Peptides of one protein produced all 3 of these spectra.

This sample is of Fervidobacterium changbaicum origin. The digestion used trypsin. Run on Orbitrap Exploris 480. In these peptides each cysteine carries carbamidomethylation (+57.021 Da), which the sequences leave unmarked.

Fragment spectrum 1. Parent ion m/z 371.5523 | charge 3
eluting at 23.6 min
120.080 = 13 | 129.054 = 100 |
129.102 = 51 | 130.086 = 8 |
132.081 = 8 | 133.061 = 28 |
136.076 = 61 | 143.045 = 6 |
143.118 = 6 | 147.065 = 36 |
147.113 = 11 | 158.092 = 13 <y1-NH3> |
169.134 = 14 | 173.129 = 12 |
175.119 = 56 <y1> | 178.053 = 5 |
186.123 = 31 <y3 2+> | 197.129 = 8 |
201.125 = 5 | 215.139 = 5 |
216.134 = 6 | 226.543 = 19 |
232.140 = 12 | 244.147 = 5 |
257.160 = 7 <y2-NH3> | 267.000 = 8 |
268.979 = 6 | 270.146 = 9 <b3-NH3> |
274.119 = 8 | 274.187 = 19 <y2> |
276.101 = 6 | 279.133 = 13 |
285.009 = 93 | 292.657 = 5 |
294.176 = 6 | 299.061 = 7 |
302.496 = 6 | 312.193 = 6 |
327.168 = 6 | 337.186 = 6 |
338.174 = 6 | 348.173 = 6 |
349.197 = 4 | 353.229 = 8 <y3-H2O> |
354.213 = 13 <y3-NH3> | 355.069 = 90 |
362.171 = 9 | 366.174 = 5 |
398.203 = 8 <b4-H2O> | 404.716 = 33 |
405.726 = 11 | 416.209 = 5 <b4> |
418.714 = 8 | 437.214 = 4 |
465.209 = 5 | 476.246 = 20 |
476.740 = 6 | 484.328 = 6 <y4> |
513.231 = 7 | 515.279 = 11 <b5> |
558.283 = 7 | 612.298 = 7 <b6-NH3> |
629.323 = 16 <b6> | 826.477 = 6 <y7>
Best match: ASKEVNIPVR
Confidence in the match: 0.99

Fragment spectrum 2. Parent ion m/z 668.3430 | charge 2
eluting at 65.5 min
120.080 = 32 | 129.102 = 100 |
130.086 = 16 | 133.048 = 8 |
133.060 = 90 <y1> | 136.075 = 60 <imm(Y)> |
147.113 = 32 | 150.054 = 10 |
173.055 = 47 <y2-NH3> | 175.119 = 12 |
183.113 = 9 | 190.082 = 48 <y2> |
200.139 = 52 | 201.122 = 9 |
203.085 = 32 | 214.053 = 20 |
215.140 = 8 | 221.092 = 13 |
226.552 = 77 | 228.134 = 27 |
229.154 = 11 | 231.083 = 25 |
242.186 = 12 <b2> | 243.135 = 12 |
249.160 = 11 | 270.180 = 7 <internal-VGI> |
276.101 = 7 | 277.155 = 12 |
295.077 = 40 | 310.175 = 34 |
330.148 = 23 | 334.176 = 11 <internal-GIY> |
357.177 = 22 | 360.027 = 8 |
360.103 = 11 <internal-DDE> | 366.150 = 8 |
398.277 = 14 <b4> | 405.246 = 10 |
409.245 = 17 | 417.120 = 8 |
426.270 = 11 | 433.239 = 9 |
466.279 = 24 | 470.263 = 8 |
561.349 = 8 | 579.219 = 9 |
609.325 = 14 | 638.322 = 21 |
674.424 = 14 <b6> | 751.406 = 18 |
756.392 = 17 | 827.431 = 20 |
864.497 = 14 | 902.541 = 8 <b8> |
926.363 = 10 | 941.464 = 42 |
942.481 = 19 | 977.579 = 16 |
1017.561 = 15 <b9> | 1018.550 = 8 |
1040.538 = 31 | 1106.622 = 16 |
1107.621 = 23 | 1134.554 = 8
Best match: IKVGIYIDDEGN
Confidence in the match: 0.99

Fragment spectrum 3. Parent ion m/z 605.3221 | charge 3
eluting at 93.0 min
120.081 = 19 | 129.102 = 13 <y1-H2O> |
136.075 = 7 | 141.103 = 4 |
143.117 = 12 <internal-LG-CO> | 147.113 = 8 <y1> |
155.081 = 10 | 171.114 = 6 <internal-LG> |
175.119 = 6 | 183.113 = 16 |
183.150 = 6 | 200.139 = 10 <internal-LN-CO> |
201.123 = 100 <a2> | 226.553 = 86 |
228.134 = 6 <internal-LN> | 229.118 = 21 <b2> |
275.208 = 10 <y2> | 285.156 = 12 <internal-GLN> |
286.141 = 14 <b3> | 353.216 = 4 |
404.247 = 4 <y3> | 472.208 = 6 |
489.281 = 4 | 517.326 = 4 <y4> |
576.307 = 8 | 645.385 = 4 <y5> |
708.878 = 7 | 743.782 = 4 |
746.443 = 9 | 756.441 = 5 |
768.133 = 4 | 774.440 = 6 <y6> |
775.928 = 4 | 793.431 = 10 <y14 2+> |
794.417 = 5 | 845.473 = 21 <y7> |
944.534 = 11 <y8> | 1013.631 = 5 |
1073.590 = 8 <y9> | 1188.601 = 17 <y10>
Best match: DLGLNLDEVAEQLEKK
Confidence in the match: 0.99

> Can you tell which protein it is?
DegV family protein (CBS1_00640, A0ABX5QPT9).

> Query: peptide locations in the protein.
ASKEVNIPVR (110-119), DLGLNLDEVAEQLEKK (142-157), IKVGIYIDDEGN (194-205).

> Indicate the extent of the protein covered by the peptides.
13% (38 of 291 residues).